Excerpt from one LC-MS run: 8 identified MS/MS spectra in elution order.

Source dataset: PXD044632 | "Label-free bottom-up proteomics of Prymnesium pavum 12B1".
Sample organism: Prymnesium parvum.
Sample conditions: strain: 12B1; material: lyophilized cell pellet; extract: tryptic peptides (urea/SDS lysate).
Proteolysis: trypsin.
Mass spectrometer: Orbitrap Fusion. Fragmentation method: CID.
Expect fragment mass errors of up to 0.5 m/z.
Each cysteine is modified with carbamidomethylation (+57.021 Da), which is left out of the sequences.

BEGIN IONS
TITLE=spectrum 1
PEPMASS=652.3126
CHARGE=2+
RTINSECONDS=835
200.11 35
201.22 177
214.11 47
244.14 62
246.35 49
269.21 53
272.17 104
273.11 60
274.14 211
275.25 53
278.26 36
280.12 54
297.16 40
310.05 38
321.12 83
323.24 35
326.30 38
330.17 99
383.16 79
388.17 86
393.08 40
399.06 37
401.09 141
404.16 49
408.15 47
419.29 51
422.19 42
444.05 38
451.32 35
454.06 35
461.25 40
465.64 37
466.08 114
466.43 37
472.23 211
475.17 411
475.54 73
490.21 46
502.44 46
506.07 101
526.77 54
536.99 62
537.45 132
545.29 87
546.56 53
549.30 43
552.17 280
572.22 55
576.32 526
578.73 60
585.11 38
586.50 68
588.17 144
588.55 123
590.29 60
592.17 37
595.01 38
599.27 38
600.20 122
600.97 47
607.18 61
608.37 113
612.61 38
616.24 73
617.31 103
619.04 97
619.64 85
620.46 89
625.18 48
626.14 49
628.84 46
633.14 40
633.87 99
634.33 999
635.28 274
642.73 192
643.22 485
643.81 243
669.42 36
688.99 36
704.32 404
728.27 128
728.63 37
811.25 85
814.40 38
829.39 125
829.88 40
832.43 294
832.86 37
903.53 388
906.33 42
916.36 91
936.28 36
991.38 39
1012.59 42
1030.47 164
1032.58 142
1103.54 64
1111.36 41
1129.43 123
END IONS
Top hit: AEAEAQQTSNVR (99%)
Chemical formula: C51H86N18O22
Calculated mass: 1302.6164 Da
Assigned peaks: 274.14: y2 | 388.17: y3 | 475.17: y4 | 576.32: y5 | 704.32: y6 | 832.43: y7 | 903.53: y8 | 1032.58: y9 | 1103.54: y10 | 201.22: b2 | 272.17: b3 | 401.09: b4 | 472.23: b5 | 600.20: b6 | 728.27: b7 | 829.39: b8 | 916.36: b9 | 1030.47: b10 | 1129.43: b11 | 814.40: y7-H2O | 383.16: b4-H2O | 811.25: b8-H2O | 244.14: a3 | 643.22: prec-H2O++

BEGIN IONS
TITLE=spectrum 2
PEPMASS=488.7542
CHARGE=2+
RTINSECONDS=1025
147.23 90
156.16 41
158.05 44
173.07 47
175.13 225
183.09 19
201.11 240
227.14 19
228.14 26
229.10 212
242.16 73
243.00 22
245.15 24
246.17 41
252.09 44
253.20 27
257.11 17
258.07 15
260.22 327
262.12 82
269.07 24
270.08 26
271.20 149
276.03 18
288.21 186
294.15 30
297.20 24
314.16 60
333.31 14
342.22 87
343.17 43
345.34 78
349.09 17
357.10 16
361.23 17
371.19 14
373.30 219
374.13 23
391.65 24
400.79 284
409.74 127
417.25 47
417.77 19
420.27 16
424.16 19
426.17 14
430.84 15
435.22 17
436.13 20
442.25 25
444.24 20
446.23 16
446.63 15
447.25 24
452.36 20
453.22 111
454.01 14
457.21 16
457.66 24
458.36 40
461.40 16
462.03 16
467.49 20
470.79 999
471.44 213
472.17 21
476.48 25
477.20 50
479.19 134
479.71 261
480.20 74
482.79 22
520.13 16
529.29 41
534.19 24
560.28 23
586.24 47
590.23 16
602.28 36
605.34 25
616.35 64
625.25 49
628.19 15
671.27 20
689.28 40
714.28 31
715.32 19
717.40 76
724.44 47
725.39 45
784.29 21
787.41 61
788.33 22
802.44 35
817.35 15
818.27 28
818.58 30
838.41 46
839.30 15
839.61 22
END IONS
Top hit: ASTTQAELR (99%)
Chemical formula: C39H69N13O16
Calculated mass: 975.4985 Da
Assigned peaks: 175.13: y1 | 288.21: y2 | 417.25: y3 | 616.35: y5 | 717.40: y6 | 409.74: y7++ | 453.22: y8++ | 260.22: b3 | 560.28: b6 | 689.28: b7 | 802.44: b8 | 271.20: y2-NH3 | 400.79: y7-H2O++ | 242.16: b3-H2O | 472.17: b5-NH3 | 479.71: prec-H2O++

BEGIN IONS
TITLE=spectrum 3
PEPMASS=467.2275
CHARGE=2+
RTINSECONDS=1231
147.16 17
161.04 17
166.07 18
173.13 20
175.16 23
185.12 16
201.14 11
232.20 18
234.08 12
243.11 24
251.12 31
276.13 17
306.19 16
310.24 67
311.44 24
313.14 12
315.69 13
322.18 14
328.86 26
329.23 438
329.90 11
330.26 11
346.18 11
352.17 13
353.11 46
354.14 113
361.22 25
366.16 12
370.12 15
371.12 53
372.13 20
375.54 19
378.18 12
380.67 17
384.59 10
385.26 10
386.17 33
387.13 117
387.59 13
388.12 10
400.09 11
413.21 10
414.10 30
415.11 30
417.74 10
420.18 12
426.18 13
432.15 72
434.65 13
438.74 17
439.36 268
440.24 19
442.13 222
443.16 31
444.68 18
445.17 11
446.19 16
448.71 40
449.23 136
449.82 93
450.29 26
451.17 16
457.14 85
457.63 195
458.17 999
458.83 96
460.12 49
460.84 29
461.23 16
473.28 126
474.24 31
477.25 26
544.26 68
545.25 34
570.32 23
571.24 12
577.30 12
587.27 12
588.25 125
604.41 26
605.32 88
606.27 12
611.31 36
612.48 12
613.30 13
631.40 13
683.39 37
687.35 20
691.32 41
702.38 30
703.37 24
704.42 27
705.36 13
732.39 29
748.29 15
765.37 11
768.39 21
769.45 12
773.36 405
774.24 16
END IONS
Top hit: QNSFQPGR (99%)
Chemical formula: C39H60N14O13
Calculated mass: 932.4464 Da
Assigned peaks: 175.16: y1 | 329.23: y3 | 457.14: y4 | 604.41: y5 | 691.32: y6 | 243.11: b2 | 477.25: b4 | 605.32: b5 | 702.38: b6 | 588.25: b5-NH3 | 449.23: a4 | 458.17: prec-H2O++ | 606.27: b5 isotope

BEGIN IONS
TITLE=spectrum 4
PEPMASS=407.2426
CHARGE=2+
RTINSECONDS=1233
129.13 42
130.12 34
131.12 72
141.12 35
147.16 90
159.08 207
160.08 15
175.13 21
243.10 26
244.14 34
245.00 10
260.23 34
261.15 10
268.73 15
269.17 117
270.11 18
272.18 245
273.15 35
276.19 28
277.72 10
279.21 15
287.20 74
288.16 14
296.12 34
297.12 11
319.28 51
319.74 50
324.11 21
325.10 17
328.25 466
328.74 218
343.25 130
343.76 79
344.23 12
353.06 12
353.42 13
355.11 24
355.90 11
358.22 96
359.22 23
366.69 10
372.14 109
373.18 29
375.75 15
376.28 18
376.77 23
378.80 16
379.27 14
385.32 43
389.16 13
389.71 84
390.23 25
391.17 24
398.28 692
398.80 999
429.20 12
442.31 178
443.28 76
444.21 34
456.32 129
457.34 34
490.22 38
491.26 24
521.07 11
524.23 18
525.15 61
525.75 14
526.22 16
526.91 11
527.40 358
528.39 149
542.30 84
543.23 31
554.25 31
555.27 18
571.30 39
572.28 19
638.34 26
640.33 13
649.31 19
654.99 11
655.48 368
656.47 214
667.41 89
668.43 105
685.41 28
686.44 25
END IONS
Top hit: GTQAPVIK (99%)
Chemical formula: C36H64N10O11
Calculated mass: 812.4756 Da
Assigned peaks: 147.16: y1 | 260.23: y2 | 456.32: y4 | 527.40: y5 | 655.48: y6 | 328.25: y6++ | 159.08: b2 | 287.20: b3 | 358.22: b4 | 554.25: b6 | 667.41: b7 | 129.13: y1-H2O | 141.12: b2-H2O | 269.17: b3-H2O | 131.12: a2 | 398.28: prec-H2O++ | 457.34: y4 isotope | 528.39: y5 isotope

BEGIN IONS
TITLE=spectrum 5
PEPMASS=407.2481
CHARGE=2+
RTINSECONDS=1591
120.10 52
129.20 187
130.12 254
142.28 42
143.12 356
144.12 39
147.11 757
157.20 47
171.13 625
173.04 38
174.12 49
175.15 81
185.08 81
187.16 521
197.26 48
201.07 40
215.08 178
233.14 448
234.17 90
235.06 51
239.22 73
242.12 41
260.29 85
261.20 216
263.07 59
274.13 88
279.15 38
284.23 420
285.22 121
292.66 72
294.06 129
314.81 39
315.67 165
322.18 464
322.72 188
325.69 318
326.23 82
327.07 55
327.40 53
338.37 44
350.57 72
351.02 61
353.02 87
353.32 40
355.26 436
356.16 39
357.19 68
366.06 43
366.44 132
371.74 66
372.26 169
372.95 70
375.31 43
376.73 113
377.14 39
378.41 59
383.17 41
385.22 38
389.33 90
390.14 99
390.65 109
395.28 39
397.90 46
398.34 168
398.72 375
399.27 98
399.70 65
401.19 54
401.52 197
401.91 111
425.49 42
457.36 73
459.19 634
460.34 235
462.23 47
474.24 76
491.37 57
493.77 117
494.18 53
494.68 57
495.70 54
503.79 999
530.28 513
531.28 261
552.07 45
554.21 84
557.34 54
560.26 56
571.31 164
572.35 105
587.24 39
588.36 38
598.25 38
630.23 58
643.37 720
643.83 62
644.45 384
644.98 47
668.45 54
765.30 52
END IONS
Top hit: AVLAGQVR (99%)
Chemical formula: C35H64N12O10
Calculated mass: 812.4868 Da
Assigned peaks: 175.15: y1 | 274.13: y2 | 459.19: y4 | 530.28: y5 | 643.37: y6 | 322.18: y6++ | 171.13: b2 | 284.23: b3 | 355.26: b4 | 385.22: y3-NH3 | 143.12: a2 | 398.72: prec-H2O++ | 356.16: b4 isotope | 460.34: y4 isotope

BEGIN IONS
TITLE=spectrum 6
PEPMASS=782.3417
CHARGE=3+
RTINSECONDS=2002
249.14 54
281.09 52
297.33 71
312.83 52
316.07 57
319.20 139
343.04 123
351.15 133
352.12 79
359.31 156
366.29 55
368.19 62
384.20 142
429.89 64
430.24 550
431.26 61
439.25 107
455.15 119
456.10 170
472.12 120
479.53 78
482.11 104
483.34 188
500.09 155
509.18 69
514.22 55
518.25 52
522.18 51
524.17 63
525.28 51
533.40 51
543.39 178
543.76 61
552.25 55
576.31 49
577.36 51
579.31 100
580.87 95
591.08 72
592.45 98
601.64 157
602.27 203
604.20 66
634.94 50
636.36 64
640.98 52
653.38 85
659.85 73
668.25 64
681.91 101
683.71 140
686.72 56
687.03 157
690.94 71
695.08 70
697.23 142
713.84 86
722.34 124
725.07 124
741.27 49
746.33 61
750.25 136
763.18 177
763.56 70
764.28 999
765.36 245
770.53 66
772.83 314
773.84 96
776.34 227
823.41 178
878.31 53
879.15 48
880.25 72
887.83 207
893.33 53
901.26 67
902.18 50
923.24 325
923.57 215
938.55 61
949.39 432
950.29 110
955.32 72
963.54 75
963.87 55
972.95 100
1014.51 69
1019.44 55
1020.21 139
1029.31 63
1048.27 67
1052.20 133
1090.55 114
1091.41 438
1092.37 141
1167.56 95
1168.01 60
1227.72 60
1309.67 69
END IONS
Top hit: QNSAVAESGEPDSDDAARDPSAR (99%)
Chemical formula: C91H145N31O42
Calculated mass: 2344.0163 Da
Assigned peaks: 430.24: y4 | 580.87: y11++ | 687.03: y13++ | 887.83: y17++ | 592.45: y17+++ | 923.24: y18++ | 972.95: y19++ | 1052.20: y21++ | 500.09: b5 | 384.20: b4-NH3 | 1167.56: b12-H2O | 949.39: b19-H2O++ | 351.15: y6++ or b7++ | 431.26: y4 isotope

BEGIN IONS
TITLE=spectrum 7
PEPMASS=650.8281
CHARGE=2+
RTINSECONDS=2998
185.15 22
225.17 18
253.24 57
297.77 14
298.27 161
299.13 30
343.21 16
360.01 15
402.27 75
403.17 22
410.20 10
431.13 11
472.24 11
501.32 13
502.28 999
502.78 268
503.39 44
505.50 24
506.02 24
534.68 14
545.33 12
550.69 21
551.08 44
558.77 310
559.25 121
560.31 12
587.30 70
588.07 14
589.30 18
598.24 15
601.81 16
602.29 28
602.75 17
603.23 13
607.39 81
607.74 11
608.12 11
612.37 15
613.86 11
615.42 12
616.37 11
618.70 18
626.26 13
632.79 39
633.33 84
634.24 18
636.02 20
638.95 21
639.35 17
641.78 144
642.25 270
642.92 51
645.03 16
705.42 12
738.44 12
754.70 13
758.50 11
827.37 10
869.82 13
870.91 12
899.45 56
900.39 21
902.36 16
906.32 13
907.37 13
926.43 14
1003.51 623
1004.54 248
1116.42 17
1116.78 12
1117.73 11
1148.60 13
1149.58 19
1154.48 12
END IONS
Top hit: ALLPCQDTPSAK (99%)
Chemical formula: C55H93N15O19S
Calculated mass: 1299.6493 Da
Assigned peaks: 402.27: y4 | 1003.51: y9 | 502.28: y9++ | 558.77: y10++ | 185.15: b2 | 298.27: b3 | 899.45: b8 | 641.78: prec-H2O++ | 403.17: y4 isotope | 900.39: b8 isotope | 1004.54: y9 isotope

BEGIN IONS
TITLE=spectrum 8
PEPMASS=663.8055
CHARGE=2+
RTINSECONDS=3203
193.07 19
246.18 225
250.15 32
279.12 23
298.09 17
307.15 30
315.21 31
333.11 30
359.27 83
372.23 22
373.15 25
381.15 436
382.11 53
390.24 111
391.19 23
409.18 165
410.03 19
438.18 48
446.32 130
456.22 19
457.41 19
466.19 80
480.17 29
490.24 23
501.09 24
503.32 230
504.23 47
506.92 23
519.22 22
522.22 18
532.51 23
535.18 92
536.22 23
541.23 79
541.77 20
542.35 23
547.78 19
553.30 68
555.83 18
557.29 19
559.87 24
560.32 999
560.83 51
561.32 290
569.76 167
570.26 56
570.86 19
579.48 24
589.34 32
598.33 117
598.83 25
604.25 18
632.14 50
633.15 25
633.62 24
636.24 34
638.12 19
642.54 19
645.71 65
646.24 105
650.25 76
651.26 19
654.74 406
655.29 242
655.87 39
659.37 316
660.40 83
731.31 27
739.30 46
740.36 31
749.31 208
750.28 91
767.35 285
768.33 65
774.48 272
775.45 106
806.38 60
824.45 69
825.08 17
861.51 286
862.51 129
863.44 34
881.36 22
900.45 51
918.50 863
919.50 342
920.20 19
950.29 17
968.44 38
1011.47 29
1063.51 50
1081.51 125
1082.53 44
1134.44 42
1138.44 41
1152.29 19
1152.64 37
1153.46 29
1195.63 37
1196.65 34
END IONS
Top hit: MGGYGSDVGGSIAR (99%)
Chemical formula: C54H87N17O20S
Calculated mass: 1325.6034 Da
Assigned peaks: 359.27: y3 | 446.32: y4 | 503.32: y5 | 560.32: y6 | 659.37: y7 | 774.48: y8 | 861.51: y9 | 918.50: y10 | 569.76: y12++ | 1195.63: y13 | 598.33: y13++ | 409.18: b4 | 466.19: b5 | 553.30: b6 | 767.35: b8 | 824.45: b9 | 881.36: b10 | 968.44: b11 | 1152.64: b13 | 900.45: y10-H2O | 535.18: b6-H2O | 650.25: b7-H2O | 749.31: b8-H2O | 806.38: b9-H2O | 1134.44: b13-H2O | 381.15: a4 | 438.18: a5 | 739.30: a8 | 246.18: y2 or b3 | 1081.51: y11 or b12 | 654.74: prec-H2O++ | 410.03: b4 isotope | 504.23: y5 isotope | 660.40: y7 isotope | 750.28: b8-H2O isotope | 768.33: b8 isotope | 775.45: y8 isotope | 862.51: y9 isotope | 919.50: y10 isotope | 1153.46: b13 isotope | 1196.65: y13 isotope